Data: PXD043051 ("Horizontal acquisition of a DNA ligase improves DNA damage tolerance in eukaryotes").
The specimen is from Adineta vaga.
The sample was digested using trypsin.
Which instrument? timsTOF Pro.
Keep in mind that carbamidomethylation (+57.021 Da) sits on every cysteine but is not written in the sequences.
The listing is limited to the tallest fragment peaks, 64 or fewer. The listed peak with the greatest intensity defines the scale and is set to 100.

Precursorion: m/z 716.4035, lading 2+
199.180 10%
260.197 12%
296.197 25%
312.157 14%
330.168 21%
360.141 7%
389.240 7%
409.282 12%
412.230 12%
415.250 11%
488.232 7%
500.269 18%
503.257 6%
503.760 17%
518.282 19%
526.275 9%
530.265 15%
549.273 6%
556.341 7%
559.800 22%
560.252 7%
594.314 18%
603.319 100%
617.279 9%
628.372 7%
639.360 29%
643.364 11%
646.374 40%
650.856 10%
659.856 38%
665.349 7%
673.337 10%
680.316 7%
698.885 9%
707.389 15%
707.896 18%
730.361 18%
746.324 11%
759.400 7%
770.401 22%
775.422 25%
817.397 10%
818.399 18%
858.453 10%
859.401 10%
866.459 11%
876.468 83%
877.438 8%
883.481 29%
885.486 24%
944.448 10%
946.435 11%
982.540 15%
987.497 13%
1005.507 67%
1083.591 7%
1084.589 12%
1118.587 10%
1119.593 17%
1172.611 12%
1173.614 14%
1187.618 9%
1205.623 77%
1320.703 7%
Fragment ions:
603.319: y10^2+
876.468: y7
1205.623: y10
1005.507: y8
646.374: y5
659.856: y11^2+
639.360: b6-H2O
775.422: y6
296.197: b3-H2O
559.800: y9^2+
330.168: internal SLE
518.282: y4
500.269: y4-H2O
707.896: parent-NH3^2+
594.314: y10-H2O^2+
707.389: parent-H2O^2+
312.157: internal SLE-H2O
1173.614: b10 M+1
987.497: y8-H2O
260.197: y2
1172.611: b10
409.282: b4-H2O
858.453: y7-H2O
650.856: y11-H2O^2+
1118.587: y9
199.180: a2
1187.618: y10-H2O
628.372: y5-H2O
360.141: internal ETE
488.232: internal ETEK
556.341: b5
389.240: y3
503.257: y8^2+
Candidate: LLSLETEKEELK (0.99)
Theoretical neutral mass: 1430.7868 Da | Mass error: +3.9 ppm | Share of listed intensity explained: 68%